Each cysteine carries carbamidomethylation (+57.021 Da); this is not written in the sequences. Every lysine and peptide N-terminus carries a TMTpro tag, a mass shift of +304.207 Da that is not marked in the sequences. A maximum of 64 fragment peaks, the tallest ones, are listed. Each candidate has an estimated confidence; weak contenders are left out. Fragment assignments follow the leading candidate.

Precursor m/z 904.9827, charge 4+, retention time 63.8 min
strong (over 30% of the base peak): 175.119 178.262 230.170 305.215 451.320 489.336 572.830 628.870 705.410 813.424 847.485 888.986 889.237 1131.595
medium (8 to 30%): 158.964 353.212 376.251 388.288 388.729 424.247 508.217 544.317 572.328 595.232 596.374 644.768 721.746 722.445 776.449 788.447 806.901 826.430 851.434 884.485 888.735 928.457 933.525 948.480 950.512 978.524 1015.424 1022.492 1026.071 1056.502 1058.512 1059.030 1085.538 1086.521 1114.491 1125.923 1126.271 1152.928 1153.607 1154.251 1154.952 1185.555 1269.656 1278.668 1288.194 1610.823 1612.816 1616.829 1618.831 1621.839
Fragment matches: [(175.119, "y(1)"), (305.215, "intact tag"), (376.251, "b(1)"), (489.336, "b(2)"), (705.410, "b(4)"), (721.746, "y(13) 3+"), (776.449, "b(5)"), (813.424, "y(7)"), (847.485, "b(6)"), (888.986, "prec-CH4SO 4+"), (889.237, "prec-CH4SO 4+ 13C"), (928.457, "y(8)"), (978.524, "b(7)"), (1056.502, "y(9)"), (1185.555, "y(10)"), (1612.816, "y(23)-NH3 2+")]
Peptide: AITDAAMM(+15.99)AEELKKEQDTSAHLER
P(correct): 0.95
Not ruled out: none
Bond coverage: 12 of 23; Precursor neutral mass: 3615.902 Da; Residues the ladder does not order: T3-D4, M8-E11, L12-K14, T18-E23

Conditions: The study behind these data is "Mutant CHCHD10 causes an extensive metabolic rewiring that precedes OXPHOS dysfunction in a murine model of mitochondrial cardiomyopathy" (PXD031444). This one is from Mus musculus. Conditions of this sample: material: heart. enzyme=trypsin. The fragmentation method was HCD, and the measurements were made on Orbitrap Fusion Lumos.